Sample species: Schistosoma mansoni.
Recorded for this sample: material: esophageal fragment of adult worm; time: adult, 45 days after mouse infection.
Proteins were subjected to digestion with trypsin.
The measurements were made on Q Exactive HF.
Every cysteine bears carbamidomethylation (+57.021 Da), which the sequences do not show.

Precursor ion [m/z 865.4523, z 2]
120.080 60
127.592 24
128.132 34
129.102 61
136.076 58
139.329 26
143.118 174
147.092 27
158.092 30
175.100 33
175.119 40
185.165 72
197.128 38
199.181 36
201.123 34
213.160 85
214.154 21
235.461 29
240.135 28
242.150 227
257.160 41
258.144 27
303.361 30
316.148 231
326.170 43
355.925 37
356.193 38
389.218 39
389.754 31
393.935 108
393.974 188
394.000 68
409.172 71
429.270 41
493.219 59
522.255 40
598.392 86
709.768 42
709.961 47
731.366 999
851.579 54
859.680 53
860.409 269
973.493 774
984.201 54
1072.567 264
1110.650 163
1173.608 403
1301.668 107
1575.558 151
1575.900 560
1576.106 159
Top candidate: SDIIQTVLEPGSVSER
Est. probability: 98%
PTMs: none | Chemical formula: C73H124N20O28 | Bonds covered: 8 of 15 | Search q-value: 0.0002 | Measured neutral mass: 1728.890 Da
Annotation: 158.09 -> y1-NH3; 175.12 -> y1; 185.17 -> internal VL-CO; 201.12 -> internal TV; 213.16 -> internal VL; 214.15 -> internal IQ-CO; 242.15 -> internal IQ; 316.15 -> b3; 731.37 -> y7; 860.41 -> y8; 973.49 -> y9; 1072.57 -> y10; 1173.61 -> y11; 1301.67 -> y12